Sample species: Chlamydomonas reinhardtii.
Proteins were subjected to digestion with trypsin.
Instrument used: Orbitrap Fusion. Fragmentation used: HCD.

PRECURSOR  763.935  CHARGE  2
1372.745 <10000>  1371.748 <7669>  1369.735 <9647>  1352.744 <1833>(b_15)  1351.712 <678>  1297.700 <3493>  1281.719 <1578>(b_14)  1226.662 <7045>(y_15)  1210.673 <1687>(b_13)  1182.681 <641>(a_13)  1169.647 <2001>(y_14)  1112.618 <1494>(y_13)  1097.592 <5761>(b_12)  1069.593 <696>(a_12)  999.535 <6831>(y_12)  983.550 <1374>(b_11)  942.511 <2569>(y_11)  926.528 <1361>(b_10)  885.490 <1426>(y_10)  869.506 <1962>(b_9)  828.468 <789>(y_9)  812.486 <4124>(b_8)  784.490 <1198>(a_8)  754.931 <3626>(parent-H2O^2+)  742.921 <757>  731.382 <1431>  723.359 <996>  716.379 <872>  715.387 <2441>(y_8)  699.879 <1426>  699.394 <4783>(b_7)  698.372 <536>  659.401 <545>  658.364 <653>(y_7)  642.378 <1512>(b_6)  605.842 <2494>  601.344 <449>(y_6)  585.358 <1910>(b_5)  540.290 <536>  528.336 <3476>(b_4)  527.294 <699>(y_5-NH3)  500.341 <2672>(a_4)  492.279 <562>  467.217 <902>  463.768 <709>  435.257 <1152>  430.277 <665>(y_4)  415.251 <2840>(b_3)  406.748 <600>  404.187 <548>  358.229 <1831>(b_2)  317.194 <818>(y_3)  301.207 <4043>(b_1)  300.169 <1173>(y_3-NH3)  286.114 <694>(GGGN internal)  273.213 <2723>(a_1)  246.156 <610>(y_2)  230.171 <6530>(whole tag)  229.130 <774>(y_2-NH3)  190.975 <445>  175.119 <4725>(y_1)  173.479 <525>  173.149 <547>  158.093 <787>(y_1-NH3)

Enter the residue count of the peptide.
Number of residues: 16.

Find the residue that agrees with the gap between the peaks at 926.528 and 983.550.
That is a gap of 57.022, so it matches glycine (G) (residue mass 57.021).

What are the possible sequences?
(tmt)-AGGLGGGLGGGNIAAR
ID confidence: 99%
Close rivals: nothing close

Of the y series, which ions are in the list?
y1, y2, y3, y4, y6, y7, y8, y9, y10, y11, y12, y13, y14 and y15.